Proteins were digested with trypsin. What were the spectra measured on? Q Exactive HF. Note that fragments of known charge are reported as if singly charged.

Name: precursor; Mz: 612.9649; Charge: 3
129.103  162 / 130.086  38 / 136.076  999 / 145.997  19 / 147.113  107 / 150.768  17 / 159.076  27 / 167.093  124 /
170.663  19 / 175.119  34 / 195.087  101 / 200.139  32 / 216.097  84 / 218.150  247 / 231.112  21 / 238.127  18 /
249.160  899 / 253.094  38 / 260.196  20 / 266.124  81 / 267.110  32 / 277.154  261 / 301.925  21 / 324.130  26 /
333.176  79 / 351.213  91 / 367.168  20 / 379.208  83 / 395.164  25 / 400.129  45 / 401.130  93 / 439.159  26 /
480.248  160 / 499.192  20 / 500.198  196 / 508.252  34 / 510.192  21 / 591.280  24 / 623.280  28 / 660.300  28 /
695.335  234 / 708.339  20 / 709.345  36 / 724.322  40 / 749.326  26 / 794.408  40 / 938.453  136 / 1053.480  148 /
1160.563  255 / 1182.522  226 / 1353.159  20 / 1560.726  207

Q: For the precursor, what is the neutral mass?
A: Computed: 1835.873 Da. Method: (m/z − 1.00728) × 3.

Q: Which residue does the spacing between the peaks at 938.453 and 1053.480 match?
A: Between the peaks lies a gap of 115.027, matching aspartate (D), for which the residue mass is 115.027.

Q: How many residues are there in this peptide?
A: A total of 17 residues.

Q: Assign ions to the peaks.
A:
ion	m/z
y1-H2O+	129.103
y1-NH3+	130.086
imm. Y	136.076
y1+	147.113
y3++	167.093
int(GH)	195.087
y2-H2O+	200.139
int(SQ)	216.097
y2+	218.150
a2+	249.160
int(AGH)	266.124
int(HE)	267.110
b2+	277.154
int(GHE)	324.130
y3+	333.176
int(IAGH)	379.208
int(AGHE)	395.164
int(GHED)	439.159
y4+	480.248
y5-NH3+	591.280
y12++	660.300
y6+	695.335
y14++	724.322
y7+	794.408
y9+	938.453
y10+	1053.480
y11+	1182.522
y15+	1560.726

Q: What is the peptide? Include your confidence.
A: YIIAGHEDGSVSQFDAK (high)